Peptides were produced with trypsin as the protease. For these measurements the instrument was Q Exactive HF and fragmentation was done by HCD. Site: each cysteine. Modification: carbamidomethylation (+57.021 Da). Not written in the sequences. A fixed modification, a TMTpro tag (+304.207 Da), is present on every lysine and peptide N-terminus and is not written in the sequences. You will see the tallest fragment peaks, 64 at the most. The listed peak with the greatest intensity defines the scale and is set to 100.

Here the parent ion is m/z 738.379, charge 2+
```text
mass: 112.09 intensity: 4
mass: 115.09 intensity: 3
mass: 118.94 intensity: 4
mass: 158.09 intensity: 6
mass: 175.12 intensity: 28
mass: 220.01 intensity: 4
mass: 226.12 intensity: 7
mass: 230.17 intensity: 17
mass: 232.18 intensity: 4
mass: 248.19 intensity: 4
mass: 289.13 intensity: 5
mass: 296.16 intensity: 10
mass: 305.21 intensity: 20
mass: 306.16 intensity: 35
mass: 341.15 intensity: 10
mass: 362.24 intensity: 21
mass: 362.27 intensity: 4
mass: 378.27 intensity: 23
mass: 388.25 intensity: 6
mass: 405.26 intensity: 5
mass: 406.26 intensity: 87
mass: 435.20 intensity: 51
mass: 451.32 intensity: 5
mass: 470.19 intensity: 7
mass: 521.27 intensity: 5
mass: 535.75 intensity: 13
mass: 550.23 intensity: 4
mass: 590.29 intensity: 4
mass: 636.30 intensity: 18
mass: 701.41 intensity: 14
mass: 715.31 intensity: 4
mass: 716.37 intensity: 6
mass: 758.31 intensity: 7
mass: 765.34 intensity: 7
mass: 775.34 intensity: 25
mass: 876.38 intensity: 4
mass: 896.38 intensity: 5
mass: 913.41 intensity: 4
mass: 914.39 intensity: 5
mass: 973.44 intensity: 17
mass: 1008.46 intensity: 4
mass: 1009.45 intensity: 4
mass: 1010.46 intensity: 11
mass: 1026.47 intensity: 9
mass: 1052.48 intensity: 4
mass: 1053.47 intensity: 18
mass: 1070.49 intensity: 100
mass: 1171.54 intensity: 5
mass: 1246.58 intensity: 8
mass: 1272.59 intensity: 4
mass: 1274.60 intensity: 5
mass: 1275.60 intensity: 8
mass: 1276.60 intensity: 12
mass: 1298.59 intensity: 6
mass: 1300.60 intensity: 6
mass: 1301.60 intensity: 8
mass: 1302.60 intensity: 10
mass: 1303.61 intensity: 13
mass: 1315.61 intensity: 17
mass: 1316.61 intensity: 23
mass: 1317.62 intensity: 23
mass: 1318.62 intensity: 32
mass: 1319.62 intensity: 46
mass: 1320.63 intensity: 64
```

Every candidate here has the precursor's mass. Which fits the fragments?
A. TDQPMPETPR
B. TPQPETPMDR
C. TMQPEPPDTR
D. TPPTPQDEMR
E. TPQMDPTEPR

It is D, TPPTPQDEMR.

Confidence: 0.99
Peak assignments:
y1 175.12
y2 306.16
y3 435.20
y4 550.23
y6 775.34
y7 876.38
y8 973.44
y9 1070.49
y9++ 535.75
b1 406.26
b4 701.41
y1-NH3 158.09
y2-NH3 289.13
y6-NH3 758.31
y9-H2O 1052.48
y9-NH3 1053.47
a1 378.27
internal-PQ 226.12
internal-PPT 296.16
internal-PQD 341.15
internal-PQDE 470.19
internal-PPTPQ 521.27
internal-PPTPQD 636.30
imm(R-NH3) 112.09
cleaved tag 305.21